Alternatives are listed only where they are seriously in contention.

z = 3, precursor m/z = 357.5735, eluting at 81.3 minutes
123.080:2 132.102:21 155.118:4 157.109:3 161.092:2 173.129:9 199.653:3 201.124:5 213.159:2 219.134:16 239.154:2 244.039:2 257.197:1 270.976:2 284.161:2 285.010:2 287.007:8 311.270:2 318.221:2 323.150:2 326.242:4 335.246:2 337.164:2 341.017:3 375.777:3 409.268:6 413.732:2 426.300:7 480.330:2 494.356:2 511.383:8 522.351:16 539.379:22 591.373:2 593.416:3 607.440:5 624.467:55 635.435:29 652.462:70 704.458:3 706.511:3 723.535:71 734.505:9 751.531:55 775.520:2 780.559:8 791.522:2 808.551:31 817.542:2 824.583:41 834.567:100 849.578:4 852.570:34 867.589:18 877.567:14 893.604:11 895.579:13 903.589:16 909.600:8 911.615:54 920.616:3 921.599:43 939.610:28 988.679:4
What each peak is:
132.102  y1 +L
219.134  y2 +S
157.109  b2 2+ +RR
539.379  b4 +LL
652.462  b5 +L
751.531  b6 +V
939.610  b8 +TS
201.124  y2-H2O
409.268  b3-NH3
522.351  b4-NH3
635.435  b5-NH3
318.221  b5-NH3 2+
734.505  b6-NH3
834.567  b7-H2O
921.599  b8-H2O
511.383  a4
624.467  a5
723.535  a6
911.615  a8
213.159  int. LV
326.242  int. LLV
Top hit: RRLLLVTSL
Est. probability: 0.99
Formula: C48H91N15O12
Explained intensity: 68%
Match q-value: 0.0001
Protein: Proline-rich acidic protein 1 (PRAP1, Q96NZ9)
Species: Homo sapiens
Stretches of unproven order: none

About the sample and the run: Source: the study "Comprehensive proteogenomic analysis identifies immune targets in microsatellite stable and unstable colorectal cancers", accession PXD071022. The specimen is from Homo sapiens. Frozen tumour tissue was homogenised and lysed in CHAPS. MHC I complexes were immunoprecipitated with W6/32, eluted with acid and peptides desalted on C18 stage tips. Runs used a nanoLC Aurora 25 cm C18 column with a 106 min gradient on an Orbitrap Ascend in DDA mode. The analysis was done without digesting the sample with a protease. Tandem mass spectra were obtained on Orbitrap Ascend.